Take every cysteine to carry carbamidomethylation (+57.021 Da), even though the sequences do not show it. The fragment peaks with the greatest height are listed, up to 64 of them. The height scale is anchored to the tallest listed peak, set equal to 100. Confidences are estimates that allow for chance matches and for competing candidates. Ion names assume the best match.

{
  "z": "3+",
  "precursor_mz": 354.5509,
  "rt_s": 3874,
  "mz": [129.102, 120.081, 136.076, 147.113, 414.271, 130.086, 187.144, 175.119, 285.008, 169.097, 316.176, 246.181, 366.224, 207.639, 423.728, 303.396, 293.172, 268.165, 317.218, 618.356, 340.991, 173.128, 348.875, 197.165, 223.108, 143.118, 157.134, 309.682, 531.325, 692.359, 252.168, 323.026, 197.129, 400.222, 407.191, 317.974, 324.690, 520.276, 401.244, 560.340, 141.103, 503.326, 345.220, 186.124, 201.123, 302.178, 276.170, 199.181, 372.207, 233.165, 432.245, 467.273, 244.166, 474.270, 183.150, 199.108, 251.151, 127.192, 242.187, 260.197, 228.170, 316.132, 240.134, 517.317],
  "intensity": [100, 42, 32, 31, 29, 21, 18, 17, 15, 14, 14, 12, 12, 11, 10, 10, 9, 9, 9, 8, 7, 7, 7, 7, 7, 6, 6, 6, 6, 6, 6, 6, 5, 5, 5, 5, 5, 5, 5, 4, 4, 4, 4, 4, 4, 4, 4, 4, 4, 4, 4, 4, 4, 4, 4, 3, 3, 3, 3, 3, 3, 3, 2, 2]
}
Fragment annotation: 147.113: y1 +K, 246.181: y2 +V, 317.218: y3 +A, 414.271: y4 +P, 207.639: y4²⁺, 692.359: y6 +YD, 467.273: y8²⁺ +IK, 242.187: b2 +KI, 324.690: b5²⁺ +KYD, 129.102: y1-H2O, 130.086: y1-NH3, 228.170: y2-H2O, 316.176: b5-NH3²⁺, 400.222: b7-NH3²⁺, 348.875: p-NH3³⁺, 531.325: p²⁺, 268.165: int(PAV), 407.191: int(KYD), 520.276: int(IKYD), 136.076: imm. Y
Suggested sequence: KIKYDPAVK (99%)
PTMs: none
Theoretical neutral mass: 1060.6281 Da
Error: +2.6 ppm
Share of listed intensity explained: 50%
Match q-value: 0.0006
Measured neutral mass: 1060.631 Da

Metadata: Peptides were generated by digestion with trypsin. Note that fragmentation was by HCD.